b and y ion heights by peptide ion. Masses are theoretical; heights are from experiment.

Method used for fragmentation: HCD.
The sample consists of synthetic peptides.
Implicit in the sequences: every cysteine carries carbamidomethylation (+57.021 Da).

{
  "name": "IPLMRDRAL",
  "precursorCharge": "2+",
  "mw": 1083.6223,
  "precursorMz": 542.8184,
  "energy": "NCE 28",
  "mz_array": [132.10, 203.14, 211.14, 359.24, 437.75, 441.75, 474.27, 477.27, 486.28, 726.40, 971.55],
  "intensity_array": [6, 2, 6, 13, 2, 12, 3, 5, 100, 15, 3],
  "label": ["y1", "y2", "b2", "y3", "y7^2", "b7^2", "y4", "b8^2", "y8^2", "b6", "y8"]
}

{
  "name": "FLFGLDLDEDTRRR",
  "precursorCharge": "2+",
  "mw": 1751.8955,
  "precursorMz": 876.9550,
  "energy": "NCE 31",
  "mz_array": [175.12, 261.16, 331.22, 465.25, 474.24, 487.32, 530.78, 578.33, 588.37, 673.34, 693.36, 703.40, 746.88, 789.90, 803.42, 806.44, 832.44],
  "intensity_array": [100, 36, 5, 9, 2, 2, 26, 3, 15, 2, 6, 4, 2, 9, 2, 2, 6],
  "label": ["y1", "b2", "y2", "b4", "y7^2", "y3", "y8^2", "b5", "y4", "y11^2", "b6", "y5", "y12^2", "b13^2", "y13^2", "b7", "y6"]
}

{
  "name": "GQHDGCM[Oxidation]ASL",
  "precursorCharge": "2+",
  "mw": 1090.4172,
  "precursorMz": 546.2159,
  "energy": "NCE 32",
  "mz_array": [110.07, 132.10, 186.09, 219.13, 290.17, 323.15, 328.12, 401.63, 437.15, 437.21, 438.17, 480.67, 495.19, 655.23, 802.26, 873.30, 906.34, 960.33],
  "intensity_array": [11, 45, 9, 100, 5, 14, 7, 37, 13, 2, 16, 16, 11, 38, 47, 51, 3, 14],
  "label": ["imm. H", "y1", "b2", "y2", "y3", "b3", "b6^2", "b7^2", "b8^2", "y4", "b4", "b9^2", "b5", "b6", "b7", "b8", "y8", "b9"]
}